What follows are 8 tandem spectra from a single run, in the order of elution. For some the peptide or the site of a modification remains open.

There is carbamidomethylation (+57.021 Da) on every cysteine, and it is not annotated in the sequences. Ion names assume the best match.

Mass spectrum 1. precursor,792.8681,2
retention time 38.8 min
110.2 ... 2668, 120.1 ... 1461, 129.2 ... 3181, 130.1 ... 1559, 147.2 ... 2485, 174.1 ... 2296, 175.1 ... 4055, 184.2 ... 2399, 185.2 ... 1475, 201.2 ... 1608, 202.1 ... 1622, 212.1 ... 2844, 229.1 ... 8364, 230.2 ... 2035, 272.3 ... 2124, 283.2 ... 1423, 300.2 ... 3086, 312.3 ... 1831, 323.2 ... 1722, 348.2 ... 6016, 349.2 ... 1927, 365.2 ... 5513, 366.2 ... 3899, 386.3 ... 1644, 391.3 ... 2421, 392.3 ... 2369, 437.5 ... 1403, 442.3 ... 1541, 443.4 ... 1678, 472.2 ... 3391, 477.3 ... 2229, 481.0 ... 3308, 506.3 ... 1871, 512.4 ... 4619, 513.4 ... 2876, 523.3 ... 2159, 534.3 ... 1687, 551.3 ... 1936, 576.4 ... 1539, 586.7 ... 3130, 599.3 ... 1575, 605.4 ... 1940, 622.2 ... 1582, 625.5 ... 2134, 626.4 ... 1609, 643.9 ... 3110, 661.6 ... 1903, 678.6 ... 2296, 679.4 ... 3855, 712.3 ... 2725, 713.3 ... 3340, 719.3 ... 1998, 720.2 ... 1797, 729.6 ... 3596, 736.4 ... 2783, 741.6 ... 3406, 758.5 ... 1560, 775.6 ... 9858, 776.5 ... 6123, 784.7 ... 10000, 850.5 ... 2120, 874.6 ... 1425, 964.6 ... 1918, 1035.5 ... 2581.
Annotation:
* 147.2 = y1
* 365.2 = y2
* 512.4 = y3
* 625.5 = y4
* 712.3 = y5
* 586.7 = y9++
* 229.1 = b2
* 300.2 = b3
* 551.3 = b6
* 622.2 = b7
* 736.4 = b8
* 129.2 = y1-H2O
* 348.2 = y2-NH3
* 212.1 = b2-NH3
* 283.2 = b3-NH3
* 534.3 = b6-NH3
* 719.3 = b8-NH3
* 201.2 = a2
* 272.3 = a3
* 523.3 = a6
* 110.2 = imm H
* 120.1 = imm F
Best candidate: NNAGGHANHSLFW[Dioxidation]K
Match probability: 90%
PTMs: dioxidation on W13

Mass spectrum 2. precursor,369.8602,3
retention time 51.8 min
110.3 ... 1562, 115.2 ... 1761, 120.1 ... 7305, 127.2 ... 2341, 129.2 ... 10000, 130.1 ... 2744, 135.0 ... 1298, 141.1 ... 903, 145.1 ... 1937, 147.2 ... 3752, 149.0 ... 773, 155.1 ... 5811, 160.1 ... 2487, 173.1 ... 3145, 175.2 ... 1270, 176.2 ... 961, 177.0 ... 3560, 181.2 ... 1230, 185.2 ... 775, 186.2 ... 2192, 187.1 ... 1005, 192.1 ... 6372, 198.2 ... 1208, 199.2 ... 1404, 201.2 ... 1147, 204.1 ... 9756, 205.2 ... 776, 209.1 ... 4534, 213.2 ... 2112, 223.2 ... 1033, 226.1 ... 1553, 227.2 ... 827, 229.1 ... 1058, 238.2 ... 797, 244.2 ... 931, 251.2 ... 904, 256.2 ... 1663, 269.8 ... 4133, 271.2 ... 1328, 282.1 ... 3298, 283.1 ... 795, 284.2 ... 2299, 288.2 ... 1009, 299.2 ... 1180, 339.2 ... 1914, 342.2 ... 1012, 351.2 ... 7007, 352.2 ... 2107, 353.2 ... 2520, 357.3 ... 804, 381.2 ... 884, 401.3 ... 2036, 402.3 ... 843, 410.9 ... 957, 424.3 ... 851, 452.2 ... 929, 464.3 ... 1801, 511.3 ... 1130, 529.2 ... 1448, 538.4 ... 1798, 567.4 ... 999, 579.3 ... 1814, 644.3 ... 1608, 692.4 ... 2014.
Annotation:
* 147.2 = y1
* 204.1 = y2
* 351.2 = y3
* 464.3 = y4
* 579.3 = y5
* 692.4 = y6
* 410.9 = y7++
* 173.1 = b2
* 529.2 = b5
* 644.3 = b6
* 155.1 = b2-H2O
* 511.3 = b5-H2O
* 145.1 = a2
* 120.1 = imm F
* 352.2 = y3 M+1
Best candidate: DGN[Deamidated]KLDLFGK
Match probability: 95%
PTMs: deamidation on N3

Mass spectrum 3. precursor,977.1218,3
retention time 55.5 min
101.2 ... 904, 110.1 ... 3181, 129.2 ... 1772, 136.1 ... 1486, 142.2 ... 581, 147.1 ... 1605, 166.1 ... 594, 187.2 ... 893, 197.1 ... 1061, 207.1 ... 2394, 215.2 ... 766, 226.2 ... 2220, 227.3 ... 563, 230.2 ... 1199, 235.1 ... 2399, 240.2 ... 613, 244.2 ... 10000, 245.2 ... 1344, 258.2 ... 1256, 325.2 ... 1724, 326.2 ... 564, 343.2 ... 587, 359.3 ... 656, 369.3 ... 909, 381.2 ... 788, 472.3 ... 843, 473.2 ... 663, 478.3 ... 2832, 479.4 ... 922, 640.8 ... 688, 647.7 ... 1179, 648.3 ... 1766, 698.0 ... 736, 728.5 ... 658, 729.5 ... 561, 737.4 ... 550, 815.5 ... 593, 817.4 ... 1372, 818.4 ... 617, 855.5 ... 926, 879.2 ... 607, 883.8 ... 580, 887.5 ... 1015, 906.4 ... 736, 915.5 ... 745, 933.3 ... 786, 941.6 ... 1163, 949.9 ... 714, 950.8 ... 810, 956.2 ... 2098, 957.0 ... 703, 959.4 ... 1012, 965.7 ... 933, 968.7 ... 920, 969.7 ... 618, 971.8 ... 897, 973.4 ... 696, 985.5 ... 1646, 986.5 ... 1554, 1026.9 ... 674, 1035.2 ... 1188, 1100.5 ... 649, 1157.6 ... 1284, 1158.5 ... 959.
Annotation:
* 147.1 = y1
* 244.2 = y2
* 381.2 = y3
* 478.3 = y4
* 728.5 = y6
* 815.5 = y7
* 985.5 = y9
* 1100.5 = y10
* 1157.6 = y11
* 647.7 = y12++
* 215.2 = b2
* 343.2 = b3
* 472.3 = b4
* 915.5 = b15++
* 129.2 = y1-H2O
* 226.2 = y2-H2O
* 968.7 = y17-H2O++
* 197.1 = b2-H2O
* 325.2 = b3-H2O
* 959.4 = b8-NH3
* 187.2 = a2
* 110.1 = imm H
* 136.1 = imm Y
* 479.4 = y4 M+1
* 1158.5 = y11 M+1
Best candidate: LTQEQM[Oxidation]DNFRQEVHGN[Deamidated]GLSSYPHPK
Match probability: 99%
PTMs: oxidation on M6 and deamidation on N16

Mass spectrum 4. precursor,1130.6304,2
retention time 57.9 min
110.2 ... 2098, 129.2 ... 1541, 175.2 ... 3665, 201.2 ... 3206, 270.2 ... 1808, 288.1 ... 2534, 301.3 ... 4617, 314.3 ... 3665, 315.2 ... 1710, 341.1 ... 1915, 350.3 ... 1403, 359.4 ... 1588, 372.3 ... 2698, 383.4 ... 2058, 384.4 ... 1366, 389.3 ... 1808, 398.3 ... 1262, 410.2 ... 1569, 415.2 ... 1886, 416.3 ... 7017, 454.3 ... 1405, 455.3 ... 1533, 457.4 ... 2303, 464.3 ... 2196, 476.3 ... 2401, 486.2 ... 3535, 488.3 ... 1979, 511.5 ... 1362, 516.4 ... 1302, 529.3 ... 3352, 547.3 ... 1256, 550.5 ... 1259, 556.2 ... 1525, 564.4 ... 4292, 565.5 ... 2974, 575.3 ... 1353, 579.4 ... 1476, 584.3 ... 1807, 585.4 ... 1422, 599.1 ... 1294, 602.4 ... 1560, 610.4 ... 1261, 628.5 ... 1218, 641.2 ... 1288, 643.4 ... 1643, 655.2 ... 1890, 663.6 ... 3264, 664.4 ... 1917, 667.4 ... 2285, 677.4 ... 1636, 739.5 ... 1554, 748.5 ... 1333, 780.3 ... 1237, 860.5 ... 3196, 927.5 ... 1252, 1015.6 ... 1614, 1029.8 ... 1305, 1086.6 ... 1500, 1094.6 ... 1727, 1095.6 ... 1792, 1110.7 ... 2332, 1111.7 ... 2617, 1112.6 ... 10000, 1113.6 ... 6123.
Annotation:
* 175.2 = y1
* 288.1 = y2
* 488.3 = y4
* 739.5 = y6
* 1110.7 = y9
* 1029.8 = y18++
* 201.2 = b2
* 314.3 = b3
* 564.4 = b5
* 663.6 = b6
* 270.2 = y2-H2O
* 748.5 = a7
* 110.2 = imm H
Best candidate: TVLIHVLGSDIPHHNHTVLR via the M+2 peak
Match probability: 80%

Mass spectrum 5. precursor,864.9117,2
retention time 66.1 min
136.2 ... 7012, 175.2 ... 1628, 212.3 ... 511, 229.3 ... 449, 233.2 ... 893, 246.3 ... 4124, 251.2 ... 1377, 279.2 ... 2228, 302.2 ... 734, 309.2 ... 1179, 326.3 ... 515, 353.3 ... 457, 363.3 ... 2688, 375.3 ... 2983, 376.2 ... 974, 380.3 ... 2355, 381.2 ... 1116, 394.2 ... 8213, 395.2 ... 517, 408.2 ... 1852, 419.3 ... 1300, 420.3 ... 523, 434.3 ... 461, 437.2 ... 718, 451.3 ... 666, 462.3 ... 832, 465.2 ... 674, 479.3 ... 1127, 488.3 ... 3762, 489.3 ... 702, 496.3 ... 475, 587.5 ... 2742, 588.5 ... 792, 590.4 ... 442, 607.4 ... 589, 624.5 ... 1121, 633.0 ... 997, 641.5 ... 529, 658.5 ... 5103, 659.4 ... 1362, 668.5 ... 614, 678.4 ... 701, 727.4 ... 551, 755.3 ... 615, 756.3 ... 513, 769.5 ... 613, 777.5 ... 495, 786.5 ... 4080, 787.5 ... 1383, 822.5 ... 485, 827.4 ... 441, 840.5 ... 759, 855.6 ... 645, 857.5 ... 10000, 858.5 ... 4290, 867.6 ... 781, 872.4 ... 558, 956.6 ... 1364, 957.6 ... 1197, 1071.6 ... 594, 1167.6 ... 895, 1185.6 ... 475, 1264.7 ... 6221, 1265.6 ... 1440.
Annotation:
* 175.2 = y1
* 246.3 = y2
* 375.3 = y3
* 488.3 = y4
* 587.5 = y5
* 658.5 = y6
* 786.5 = y7
* 857.5 = y8
* 956.6 = y9
* 1167.6 = y11
* 1264.7 = y12
* 633.0 = y12++
* 668.5 = y13++
* 279.2 = b2
* 394.2 = b3
* 465.2 = b4
* 872.4 = b8
* 1071.6 = b10
* 229.3 = y2-NH3
* 641.5 = y6-NH3
* 769.5 = y7-NH3
* 840.5 = y8-NH3
* 755.3 = b7-H2O
* 251.2 = a2
* 437.2 = a4
* 395.2 = b3 M+1
* 489.3 = y4 M+1
* 588.5 = y5 M+1
* 659.4 = y6 M+1
* 787.5 = y7 M+1
* 858.5 = y8 M+1
* 1265.6 = y12 M+1
Best candidate: YDDAPNN[Ammonia-loss]VAQAVIEAR
Match probability: 40%
Alternative assignments: YDDAPN[Ammonia-loss]NVAQAVIEAR (prob. 30%)
The peaks do not settle the modification site.

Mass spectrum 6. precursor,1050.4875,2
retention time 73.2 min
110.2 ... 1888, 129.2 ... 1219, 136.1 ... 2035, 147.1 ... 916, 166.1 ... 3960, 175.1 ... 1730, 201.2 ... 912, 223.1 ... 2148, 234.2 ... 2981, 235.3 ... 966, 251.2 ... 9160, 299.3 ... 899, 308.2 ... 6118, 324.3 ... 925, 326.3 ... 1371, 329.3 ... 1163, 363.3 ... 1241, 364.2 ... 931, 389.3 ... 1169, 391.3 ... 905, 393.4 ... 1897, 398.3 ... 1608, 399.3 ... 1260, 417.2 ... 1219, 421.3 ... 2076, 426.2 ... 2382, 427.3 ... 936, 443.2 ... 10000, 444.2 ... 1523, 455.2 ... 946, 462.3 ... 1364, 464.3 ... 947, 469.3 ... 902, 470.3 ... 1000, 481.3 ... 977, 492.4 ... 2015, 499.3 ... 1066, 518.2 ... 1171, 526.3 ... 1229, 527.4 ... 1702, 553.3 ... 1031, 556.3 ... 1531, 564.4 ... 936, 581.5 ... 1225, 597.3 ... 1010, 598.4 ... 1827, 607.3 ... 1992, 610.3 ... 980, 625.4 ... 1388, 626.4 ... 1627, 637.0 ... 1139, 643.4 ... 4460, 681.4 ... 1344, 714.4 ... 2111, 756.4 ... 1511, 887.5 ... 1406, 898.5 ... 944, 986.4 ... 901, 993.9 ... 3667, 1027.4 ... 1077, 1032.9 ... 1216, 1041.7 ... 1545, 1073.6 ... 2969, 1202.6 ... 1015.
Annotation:
* 175.1 = y1
* 443.2 = y4
* 556.3 = y5
* 643.4 = y6
* 756.4 = y7
* 887.5 = y8
* 1073.6 = y10
* 1202.6 = y11
* 993.9 = y18++
* 251.2 = b2
* 308.2 = b3
* 421.3 = b4
* 492.4 = b5
* 607.3 = b6
* 898.5 = b8
* 1027.4 = b9
* 426.2 = y4-NH3
* 625.4 = y6-H2O
* 626.4 = y6-NH3
* 223.1 = a2
* 393.4 = a4
* 464.3 = a5
* 1041.7 = p-H2O++
* 110.2 = imm H
* 427.3 = y4-NH3 M+1
* 444.2 = y4 M+1
Best candidate: IHGLADCMQ[Deamidated]GEMISLPGNR
Match probability: 99%
PTMs: deamidation on Q9

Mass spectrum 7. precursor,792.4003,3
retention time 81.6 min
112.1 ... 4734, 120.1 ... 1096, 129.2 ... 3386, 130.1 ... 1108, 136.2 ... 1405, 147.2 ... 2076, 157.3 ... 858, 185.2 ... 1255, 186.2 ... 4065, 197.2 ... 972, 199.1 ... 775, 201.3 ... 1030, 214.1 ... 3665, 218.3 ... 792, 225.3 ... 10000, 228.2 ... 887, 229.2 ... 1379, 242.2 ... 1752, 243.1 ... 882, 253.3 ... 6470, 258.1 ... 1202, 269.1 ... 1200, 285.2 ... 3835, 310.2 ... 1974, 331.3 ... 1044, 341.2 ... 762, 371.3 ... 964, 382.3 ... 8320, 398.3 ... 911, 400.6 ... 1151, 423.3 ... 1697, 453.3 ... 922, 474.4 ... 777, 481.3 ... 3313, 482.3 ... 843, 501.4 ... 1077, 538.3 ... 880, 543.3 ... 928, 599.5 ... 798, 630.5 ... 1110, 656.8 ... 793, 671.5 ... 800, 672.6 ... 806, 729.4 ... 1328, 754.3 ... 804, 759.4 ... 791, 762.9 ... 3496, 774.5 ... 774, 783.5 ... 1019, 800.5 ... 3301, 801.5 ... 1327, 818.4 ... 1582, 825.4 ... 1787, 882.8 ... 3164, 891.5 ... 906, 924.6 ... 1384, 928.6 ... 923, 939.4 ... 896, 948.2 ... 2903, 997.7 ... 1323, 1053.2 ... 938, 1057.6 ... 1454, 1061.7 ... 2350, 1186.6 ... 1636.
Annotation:
* 147.2 = y1
* 310.2 = y2
* 423.3 = y3
* 538.3 = y4
* 825.4 = y7
* 924.6 = y8
* 656.8 = y11++
* 762.9 = y13++
* 891.5 = y15++
* 948.2 = y16++
* 997.7 = y17++
* 253.3 = b2
* 382.3 = b3
* 481.3 = b4
* 129.2 = y1-H2O
* 818.4 = y14-H2O++
* 1053.2 = y18-H2O++
* 112.1 = a1
* 225.3 = a2
* 453.3 = a4
* 136.2 = imm Y
* 482.3 = b4 M+1
Best candidate: [Delta:H(2)C(2)]-ILEVLQEPDNHHVSAEDLYK
Match probability: 85%
PTMs: an acetaldehyde adduct on the N-terminus

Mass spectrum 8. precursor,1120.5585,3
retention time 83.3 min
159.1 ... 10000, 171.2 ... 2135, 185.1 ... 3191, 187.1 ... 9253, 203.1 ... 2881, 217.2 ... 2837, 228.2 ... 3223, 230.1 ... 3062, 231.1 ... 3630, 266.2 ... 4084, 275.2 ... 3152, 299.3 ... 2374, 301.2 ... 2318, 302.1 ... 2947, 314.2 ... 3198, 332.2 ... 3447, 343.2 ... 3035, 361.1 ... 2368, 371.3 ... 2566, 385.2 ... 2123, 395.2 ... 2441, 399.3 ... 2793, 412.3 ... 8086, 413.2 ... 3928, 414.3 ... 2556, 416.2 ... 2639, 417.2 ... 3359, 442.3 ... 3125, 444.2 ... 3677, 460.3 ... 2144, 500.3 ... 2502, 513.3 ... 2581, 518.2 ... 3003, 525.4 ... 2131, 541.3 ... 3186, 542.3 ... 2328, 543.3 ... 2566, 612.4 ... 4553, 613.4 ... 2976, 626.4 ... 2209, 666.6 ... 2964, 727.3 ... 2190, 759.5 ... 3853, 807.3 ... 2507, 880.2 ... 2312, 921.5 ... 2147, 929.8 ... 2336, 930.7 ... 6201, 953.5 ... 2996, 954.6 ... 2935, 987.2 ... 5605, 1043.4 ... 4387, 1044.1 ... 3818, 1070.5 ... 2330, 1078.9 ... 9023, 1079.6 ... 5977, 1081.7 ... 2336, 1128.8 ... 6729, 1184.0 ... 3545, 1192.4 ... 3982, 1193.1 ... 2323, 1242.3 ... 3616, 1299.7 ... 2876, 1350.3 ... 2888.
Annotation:
* 275.2 = y2
* 412.3 = y3
* 541.3 = y4
* 612.4 = y5
* 759.5 = y6
* 953.5 = y8
* 1081.7 = y9
* 666.6 = y11++
* 880.2 = y15++
* 930.7 = y16++
* 987.2 = y17++
* 1043.4 = y18++
* 1078.9 = y19++
* 1128.8 = y20++
* 1192.4 = y21++
* 1242.3 = y22++
* 1299.7 = y23++
* 1350.3 = y24++
* 929.8 = y25+++
* 187.1 = b2
* 301.2 = b3
* 416.2 = b4
* 395.2 = y3-NH3
* 921.5 = y16-H2O++
* 159.1 = a2
Best candidate: DANDTGSTDVQVALLTAQIN[Deamidated]HLQGHFAEHKK
Match probability: 65%
Alternative assignments: DANDTGSTDVQVALLTAQ[Deamidated]INHLQGHFAEHKK (prob. 20%); DANDTGSTDVQVALLTAQINHLQ[Deamidated]GHFAEHKK (prob. 5%)
The peaks do not settle the modification site.

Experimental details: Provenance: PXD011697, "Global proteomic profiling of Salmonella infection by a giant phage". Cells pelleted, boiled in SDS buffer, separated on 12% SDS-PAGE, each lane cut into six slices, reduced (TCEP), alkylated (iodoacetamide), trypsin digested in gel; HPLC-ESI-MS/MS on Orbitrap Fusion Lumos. Conditions of this sample: organism: Salmonella enterica serovar Typhimurium; material: cells; medium: M9CA medium with glucose. Proteolytic enzyme: trypsin. Measured on Orbitrap Fusion Lumos. Fragment masses are of low resolution, good to about 0.5 m/z.